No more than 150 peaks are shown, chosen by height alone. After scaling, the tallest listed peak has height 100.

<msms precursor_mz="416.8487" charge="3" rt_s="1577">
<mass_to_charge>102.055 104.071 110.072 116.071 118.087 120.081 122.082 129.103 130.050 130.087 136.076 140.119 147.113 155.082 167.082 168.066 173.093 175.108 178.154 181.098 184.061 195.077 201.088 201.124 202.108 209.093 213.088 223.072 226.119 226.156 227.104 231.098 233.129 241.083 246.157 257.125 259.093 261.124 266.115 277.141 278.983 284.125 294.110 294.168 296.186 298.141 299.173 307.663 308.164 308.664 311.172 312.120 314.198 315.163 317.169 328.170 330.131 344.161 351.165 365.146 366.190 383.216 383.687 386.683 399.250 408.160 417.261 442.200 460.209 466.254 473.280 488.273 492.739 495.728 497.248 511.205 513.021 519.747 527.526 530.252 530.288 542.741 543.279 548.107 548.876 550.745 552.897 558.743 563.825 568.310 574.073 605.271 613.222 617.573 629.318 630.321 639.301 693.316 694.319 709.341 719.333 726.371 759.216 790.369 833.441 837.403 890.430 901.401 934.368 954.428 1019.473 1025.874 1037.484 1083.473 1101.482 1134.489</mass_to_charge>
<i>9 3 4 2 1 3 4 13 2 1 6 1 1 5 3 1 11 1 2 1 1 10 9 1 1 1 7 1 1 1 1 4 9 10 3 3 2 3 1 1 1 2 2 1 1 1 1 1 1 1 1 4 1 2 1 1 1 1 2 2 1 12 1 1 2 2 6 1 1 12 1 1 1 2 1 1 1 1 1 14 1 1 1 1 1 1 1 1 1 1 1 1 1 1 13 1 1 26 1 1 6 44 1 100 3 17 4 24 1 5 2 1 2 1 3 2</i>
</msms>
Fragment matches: 246.157 -> y_2 +RA; 383.216 -> y_3 +H; 530.252 -> y_4 +M(+15.99); 693.316 -> y_5 +Y; 790.369 -> y_6 +P; 460.209 -> y_7^2 +E; 495.728 -> y_8^2 +A; 259.093 -> b_2 +EE; 330.131 -> b_3 +A; 366.190 -> y_3-NH3; 466.254 -> y_4-CH4SO; 629.318 -> y_5-CH4SO; 726.371 -> y_6-CH4SO; 901.401 -> y_7-H2O; 1101.482 -> y_9-H2O; 241.083 -> b_2-H2O; 312.120 -> b_3-H2O; 102.055 -> a_1; 231.098 -> a_2; 173.093 -> int. EA-CO; 201.088 -> int. EA; 209.093 -> int. EP-H2O; 227.104 -> int. EP; 233.129 -> int. PY-CO; 261.124 -> int. PY; 294.168 -> int. HR; 298.141 -> int. AEP; 408.160 -> int. PYM(+15.99); 110.072 -> immonium H; 136.076 -> immonium Y; 630.321 -> y_5-CH4SO+i; 694.319 -> y_5+i
Leading candidate: EEAEPYM(+15.99)HRA, very strong
Mods: oxidation on M7
Calculated monoisotopic mass: 1247.5241 Da
Precursor error: +0.1 ppm
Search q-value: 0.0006
From protein: Serine/threonine-protein kinase TAO2 (TAOK2, Q9UL54)
Neutral mass: 1247.524 Da

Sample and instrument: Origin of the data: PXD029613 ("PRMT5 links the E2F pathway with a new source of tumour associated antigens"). The sample under study is from Homo sapiens. Recorded for this sample: strain: HCT116; material: colon cancer cells. Protease: none. Instrument used: Orbitrap Fusion Lumos.